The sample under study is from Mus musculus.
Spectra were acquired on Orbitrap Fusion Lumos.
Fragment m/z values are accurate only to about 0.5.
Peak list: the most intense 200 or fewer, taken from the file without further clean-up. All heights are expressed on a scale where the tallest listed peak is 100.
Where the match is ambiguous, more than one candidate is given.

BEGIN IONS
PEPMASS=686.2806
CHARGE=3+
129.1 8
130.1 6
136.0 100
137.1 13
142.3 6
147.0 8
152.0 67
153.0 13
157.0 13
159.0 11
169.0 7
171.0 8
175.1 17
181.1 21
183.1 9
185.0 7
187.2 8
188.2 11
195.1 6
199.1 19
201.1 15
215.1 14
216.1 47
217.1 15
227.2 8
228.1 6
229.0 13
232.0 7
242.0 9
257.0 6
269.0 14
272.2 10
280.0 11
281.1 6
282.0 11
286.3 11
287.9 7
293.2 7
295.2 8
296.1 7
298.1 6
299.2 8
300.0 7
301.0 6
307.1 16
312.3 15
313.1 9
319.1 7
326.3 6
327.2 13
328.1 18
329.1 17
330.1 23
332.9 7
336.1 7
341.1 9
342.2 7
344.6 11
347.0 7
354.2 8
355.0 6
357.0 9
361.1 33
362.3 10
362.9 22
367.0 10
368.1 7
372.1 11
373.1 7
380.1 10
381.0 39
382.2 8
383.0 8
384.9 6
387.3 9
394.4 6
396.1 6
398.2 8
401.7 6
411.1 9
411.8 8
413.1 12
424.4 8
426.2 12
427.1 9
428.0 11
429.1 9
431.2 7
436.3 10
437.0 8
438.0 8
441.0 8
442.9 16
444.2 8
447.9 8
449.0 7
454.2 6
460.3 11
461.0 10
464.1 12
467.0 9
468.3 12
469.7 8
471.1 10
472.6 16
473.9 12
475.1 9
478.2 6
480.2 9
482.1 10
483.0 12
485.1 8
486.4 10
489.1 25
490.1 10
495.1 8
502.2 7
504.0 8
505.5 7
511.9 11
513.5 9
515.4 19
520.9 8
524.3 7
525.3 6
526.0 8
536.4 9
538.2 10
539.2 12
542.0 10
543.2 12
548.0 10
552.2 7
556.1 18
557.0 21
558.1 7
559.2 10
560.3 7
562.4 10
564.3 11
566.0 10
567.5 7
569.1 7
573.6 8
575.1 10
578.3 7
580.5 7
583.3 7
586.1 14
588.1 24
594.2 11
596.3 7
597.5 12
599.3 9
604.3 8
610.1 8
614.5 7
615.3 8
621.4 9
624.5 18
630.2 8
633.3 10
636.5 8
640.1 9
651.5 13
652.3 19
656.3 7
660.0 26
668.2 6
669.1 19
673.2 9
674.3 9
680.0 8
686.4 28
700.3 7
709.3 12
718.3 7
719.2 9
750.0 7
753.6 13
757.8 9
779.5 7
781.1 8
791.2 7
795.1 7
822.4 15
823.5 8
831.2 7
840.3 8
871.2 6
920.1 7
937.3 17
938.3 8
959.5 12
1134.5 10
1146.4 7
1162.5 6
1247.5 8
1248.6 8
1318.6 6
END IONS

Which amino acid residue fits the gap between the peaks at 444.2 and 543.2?
Here the gap is 99.0, a match for valine (V) with its residue mass of 99.1.

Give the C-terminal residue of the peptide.
R = arginine.

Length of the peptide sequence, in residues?
Residues: 17.

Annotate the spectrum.
y_1 at 175.1 | y_3 at 361.1 | y_4 at 489.1 | y_5 at 652.3 | y_12(2+) at 757.8 | b_2 at 216.1 | b_4 at 444.2 | b_5 at 543.2 | b_9(2+) at 511.9 | y_7-H3PO4 at 822.4 | b_4-H2O at 426.2 | b_6-H2O at 596.3 | immonium Y at 136.0 | y_3 M+1 at 362.3 | y_4 M+1 at 490.1 | y_7-H3PO4 M+1 at 823.5

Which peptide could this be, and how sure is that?
SQIDVALS(ph)QDS(ph)TYQGER 0.90; alternatively SQIDVALS(ph)QDST(ph)YQGER 0.10